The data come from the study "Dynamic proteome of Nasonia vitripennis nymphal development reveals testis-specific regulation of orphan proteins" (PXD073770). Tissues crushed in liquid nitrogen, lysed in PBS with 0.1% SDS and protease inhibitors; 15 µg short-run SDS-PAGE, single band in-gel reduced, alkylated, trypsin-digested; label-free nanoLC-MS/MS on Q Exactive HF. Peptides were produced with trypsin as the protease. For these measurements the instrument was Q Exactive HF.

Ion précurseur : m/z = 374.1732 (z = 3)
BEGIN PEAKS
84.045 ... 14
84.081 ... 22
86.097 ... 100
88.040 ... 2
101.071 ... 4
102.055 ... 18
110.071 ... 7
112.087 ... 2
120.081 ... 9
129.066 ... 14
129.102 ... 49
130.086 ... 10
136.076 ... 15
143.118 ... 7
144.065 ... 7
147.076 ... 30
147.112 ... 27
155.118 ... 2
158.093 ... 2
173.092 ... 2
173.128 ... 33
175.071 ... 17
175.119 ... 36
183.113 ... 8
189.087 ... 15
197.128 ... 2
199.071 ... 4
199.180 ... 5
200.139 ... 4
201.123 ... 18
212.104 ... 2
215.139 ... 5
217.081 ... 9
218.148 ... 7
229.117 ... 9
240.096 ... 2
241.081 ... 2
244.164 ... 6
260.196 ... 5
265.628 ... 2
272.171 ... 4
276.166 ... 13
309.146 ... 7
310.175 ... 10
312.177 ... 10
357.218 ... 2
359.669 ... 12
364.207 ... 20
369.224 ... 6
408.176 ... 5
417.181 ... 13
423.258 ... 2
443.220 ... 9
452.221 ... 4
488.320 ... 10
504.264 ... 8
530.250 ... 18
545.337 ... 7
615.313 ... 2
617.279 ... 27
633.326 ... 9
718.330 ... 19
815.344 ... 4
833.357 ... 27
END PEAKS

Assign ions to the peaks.
86.097 = L/I immonium; 88.040 = D immonium; 110.071 = H immonium; 112.087 = R-NH3 immonium; 147.076 = a2; 158.093 = y1-NH3; 173.128 = internal-SI-CO; 175.071 = b2; 175.119 = y1; 183.113 = internal-SI-H2O; 189.087 = internal-TS; 199.071 = internal-DT-H2O; 201.123 = internal-SI; 217.081 = internal-DT; 229.117 = internal-ID; 265.628 = y4²⁺; 309.146 = y5²⁺; 312.177 = y2; 359.669 = y6²⁺; 408.176 = y7-H2O²⁺; 417.181 = y7²⁺; 443.220 = y3; 530.250 = y4; 617.279 = y5; 718.330 = y6; 815.344 = y7-H2O; 833.357 = y7

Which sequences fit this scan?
{"SSIDTSSMHR": "confident"}

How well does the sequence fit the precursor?
A theoretical m/z of 374.1732 puts the error at -0.1 ppm.